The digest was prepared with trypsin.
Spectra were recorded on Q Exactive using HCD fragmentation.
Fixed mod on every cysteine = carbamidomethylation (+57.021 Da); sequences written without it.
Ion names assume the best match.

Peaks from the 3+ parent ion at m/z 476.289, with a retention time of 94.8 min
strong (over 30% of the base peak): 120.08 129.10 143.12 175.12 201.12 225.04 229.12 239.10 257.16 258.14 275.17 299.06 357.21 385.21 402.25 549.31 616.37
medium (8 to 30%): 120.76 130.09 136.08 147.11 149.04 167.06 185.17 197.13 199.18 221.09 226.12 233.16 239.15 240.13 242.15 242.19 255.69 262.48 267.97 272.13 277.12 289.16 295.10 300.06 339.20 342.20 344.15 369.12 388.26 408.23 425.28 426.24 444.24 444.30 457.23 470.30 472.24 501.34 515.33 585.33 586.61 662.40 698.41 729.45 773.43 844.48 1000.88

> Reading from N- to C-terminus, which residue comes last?
K (lysine).

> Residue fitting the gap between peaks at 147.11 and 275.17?
Peak-to-peak difference 128.06; matches glutamine (Q), residue mass 128.06.

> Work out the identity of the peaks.
129.10 → y1-H2O
130.09 → y1-NH3
147.11 → y1
242.19 → b2
257.16 → y2-H2O
258.14 → y2-NH3
275.17 → y2
339.20 → b3-H2O
342.20 → internal DII
344.15 → internal DID
357.21 → b3
388.26 → y3
457.23 → internal DIID
470.30 → b4
501.34 → y4
616.37 → y5
698.41 → b6
729.45 → y6
844.48 → y7

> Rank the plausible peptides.
IKDIIDIDLLQK (0.99)

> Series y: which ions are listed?
y1, y2, y3, y4, y5, y6 and y7.

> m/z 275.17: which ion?
m/z 275.17 is labelled y2, which refers to the last 2 residues (QK), charge 1+.

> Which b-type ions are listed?
b2, b3, b4 and b6.

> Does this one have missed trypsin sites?
1, on the C-terminal side of K2.